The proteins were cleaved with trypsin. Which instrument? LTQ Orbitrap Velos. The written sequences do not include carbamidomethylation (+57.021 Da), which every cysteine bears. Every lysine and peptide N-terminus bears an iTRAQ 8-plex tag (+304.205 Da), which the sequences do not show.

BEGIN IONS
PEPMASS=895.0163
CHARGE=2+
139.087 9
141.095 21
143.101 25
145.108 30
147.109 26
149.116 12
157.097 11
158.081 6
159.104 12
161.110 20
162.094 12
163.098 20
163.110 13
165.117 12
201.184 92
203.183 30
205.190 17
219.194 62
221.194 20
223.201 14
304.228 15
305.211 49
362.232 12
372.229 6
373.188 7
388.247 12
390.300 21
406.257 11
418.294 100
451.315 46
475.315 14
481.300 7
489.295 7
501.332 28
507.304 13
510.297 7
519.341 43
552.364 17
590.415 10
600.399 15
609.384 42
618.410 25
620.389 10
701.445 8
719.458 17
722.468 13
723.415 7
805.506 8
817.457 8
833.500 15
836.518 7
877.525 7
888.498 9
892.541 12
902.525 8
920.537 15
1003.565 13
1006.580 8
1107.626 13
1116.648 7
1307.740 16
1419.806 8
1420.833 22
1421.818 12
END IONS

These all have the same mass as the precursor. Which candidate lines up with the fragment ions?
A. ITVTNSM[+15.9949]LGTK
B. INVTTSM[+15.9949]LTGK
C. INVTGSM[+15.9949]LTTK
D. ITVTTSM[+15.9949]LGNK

Which one? A, ITVTNSM[+15.9949]LGTK. The b and y ion matches total 10 for A, 6 for B, 3 for C and 5 for D.

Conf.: 99%
Assignments:
| m/z | ion |
|---|---|
| 451.315 | y1 |
| 552.364 | y2 |
| 609.384 | y3 |
| 722.468 | y4 |
| 418.294 | b1 |
| 519.341 | b2 |
| 618.410 | b3 |
| 719.458 | b4 |
| 833.500 | b5 |
| 920.537 | b6 |
| 1006.580 | y7-CH4SO |
| 1107.626 | y8-CH4SO |
| 1307.740 | y10-CH4SO |
| 501.332 | b2-H2O |
| 600.399 | b3-H2O |
| 701.445 | b4-H2O |
| 902.525 | b6-H2O |
| 1003.565 | b7-CH4SO |
| 1116.648 | b8-CH4SO |
| 390.300 | a1 |
| 590.415 | a3 |
| 805.506 | a5 |
| 892.541 | a6 |
| 305.211 | tag ion |